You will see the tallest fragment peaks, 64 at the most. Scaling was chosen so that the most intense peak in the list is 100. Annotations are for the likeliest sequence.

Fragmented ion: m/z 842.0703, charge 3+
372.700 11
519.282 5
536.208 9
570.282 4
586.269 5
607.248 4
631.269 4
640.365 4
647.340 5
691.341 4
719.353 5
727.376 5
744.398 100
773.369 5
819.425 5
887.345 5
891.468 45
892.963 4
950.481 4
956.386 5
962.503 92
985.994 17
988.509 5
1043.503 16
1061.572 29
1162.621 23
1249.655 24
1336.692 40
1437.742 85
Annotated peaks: 519.28 = y4, 647.34 = y5, 744.40 = y6, 372.70 = y6 2+, 891.47 = y7, 962.50 = y8, 1061.57 = y9, 1162.62 = y10, 1249.66 = y11, 1336.69 = y12, 1437.74 = y13, 819.43 = y15 2+, 892.96 = y16 2+, 950.48 = y17 2+, 985.99 = y18 2+, 1043.50 = y19 2+, 887.35 = b8, 727.38 = y6-NH3, 536.21 = b5-H2O, 607.25 = b6-H2O, 956.39 = b9-H2O
Potential peptides:
1. FGSFDADFSITSSTVAFPQSEKR - 0.99
Mods: none
Elemental formula: C113H166N28O38
Backbone bonds with an ion: 15 of 22
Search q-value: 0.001

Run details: The sample was obtained from Arabidopsis thaliana. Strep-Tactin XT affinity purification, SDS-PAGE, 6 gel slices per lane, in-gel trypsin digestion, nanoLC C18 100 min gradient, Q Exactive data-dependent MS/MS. Experimental condition: material: rosette leaf, StrepTactin affinity eluate. The proteins were cleaved with trypsin. MS used: Q Exactive.